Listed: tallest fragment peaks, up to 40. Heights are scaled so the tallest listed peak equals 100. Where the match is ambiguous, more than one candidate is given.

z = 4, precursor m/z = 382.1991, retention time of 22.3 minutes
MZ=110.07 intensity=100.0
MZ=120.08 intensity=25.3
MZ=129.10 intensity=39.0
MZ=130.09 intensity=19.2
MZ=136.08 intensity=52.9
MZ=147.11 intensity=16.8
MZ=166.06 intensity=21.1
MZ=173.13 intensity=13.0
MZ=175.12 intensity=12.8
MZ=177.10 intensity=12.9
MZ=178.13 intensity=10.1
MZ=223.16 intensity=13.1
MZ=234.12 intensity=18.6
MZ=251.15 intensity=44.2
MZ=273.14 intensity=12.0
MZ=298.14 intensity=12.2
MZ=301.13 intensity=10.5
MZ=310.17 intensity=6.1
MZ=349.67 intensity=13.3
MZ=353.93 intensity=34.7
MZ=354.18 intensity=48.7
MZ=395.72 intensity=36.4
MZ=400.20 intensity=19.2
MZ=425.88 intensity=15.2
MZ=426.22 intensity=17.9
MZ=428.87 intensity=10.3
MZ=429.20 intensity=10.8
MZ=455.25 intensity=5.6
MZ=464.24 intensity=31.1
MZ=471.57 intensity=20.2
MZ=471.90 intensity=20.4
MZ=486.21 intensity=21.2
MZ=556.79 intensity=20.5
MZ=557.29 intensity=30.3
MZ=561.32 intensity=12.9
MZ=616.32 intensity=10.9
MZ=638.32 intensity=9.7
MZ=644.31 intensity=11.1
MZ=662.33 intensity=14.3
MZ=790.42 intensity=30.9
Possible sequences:
#1 LHYGQHGGERPFK - confident, 99%
PTMs: none
Monoisotopic mass: 1524.7586 Da
Mass error: +5.7 ppm
Share of listed intensity explained: 72%
Organism: Homo sapiens
Measured neutral mass: 1524.767 Da
Identified fragments:
* 110.07 = imm(H)
* 120.08 = imm(F)
* 129.10 = y1-H2O
* 130.09 = y1-NH3
* 136.08 = imm(Y)
* 147.11 = y1
* 223.16 = a2
* 251.15 = b2
* 273.14 = internal-HY-CO
* 301.13 = internal-HY
* 353.93 = y12^4
* 354.18 = y12^4 isotope
* 395.72 = y7^2
* 400.20 = internal-GGER
* 425.88 = y11^3
* 426.22 = y11^3 isotope
* 464.24 = y8^2
* 471.57 = y12^3
* 471.90 = y12^3 isotope
* 556.79 = y10^2
* 638.32 = y11^2
* 790.42 = y7

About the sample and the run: The sample derives from Homo sapiens. Enzymatic digestion was performed using trypsin. Acquired with HCD fragmentation.